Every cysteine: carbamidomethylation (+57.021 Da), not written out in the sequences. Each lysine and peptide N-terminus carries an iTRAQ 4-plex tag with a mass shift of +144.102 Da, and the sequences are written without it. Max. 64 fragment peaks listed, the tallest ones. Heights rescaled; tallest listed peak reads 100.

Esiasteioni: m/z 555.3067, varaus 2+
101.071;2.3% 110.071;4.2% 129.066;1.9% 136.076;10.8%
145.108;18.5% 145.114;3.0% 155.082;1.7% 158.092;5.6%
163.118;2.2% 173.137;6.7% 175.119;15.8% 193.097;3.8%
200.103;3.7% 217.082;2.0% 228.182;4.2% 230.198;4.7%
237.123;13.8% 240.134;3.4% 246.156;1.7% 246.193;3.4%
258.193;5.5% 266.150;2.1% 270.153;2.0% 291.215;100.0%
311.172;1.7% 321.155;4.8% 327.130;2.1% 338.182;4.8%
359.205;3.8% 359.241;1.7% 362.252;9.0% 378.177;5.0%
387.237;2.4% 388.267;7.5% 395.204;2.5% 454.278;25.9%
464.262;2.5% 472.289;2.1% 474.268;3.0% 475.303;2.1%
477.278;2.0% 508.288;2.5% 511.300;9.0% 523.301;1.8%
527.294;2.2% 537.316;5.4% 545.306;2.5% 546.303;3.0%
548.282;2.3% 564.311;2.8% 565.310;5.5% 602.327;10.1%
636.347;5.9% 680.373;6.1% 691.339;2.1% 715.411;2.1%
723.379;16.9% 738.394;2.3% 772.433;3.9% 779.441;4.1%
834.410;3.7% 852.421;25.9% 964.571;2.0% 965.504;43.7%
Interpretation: LESAGLGYR (confident)
Molecular formula: C46[13C]3H80N13[15N]O15; Error: -0.9 ppm; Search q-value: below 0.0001; Precursor neutral mass: 1108.599 Da
Labelled peaks:
175.119 → y1
338.182 → y2
395.204 → y3
508.288 → y4
565.310 → y5
636.347 → y6
723.379 → y7
852.421 → y8
258.193 → b1
387.237 → b2
474.268 → b3
545.306 → b4
602.327 → b5
715.411 → b6
772.433 → b7
158.092 → y1-NH3
321.155 → y2-NH3
378.177 → y3-NH3
548.282 → y5-NH3
834.410 → y8-H2O
527.294 → b4-H2O
230.198 → a1
359.241 → a2
546.303 → precursor-H2O^2
136.076 → imm Y
145.108 → whole tag

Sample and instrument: The biological material was derived from Mus musculus. Sample details: material: sperm; itraq mix: Cmtm4 knockout and wild type. The peptides result from digestion with trypsin. Instrument for these spectra: Q Exactive.